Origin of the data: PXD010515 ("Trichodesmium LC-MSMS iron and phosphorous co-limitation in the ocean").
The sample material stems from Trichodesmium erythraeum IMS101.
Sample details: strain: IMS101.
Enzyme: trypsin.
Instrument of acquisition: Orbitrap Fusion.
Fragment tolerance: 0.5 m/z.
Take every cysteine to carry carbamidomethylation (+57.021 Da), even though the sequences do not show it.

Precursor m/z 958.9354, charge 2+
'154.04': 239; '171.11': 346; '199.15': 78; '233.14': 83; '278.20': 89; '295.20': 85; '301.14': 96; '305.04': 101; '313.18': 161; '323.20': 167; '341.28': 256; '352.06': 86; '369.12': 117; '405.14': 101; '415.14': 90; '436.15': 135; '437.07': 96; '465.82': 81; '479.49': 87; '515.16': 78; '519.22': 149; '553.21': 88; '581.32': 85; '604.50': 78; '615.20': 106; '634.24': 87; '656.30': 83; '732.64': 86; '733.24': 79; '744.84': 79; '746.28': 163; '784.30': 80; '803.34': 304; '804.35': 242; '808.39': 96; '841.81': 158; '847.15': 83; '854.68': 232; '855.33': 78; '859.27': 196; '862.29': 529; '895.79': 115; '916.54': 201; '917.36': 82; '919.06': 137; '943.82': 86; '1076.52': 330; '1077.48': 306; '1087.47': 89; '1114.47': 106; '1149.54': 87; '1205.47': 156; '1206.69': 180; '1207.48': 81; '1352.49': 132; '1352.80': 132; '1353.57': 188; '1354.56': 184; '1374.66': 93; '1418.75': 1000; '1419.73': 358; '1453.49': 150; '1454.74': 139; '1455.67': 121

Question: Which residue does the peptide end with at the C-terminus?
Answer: Arginine (R).

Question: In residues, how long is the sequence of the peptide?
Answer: Residue count: 17.

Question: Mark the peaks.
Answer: y3 405.14, y4 519.22, y6 746.28, y7 803.34, y8 916.54, y9 1076.52, y10 1205.47, y11 1352.80, y12 1453.49, b4 301.14, b10 1114.47, y5-NH3 615.20, a5 436.15, y8 M+1 917.36

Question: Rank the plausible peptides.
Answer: GGADYTFECIGNINVMR
Match probability: 0.99
Competing matches: none found

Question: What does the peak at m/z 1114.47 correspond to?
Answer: Assignment for m/z 1114.47: b10, i.e. the first 10 residues (GGADYTFECI), charge 1+.

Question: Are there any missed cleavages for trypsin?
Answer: Zero missed sites.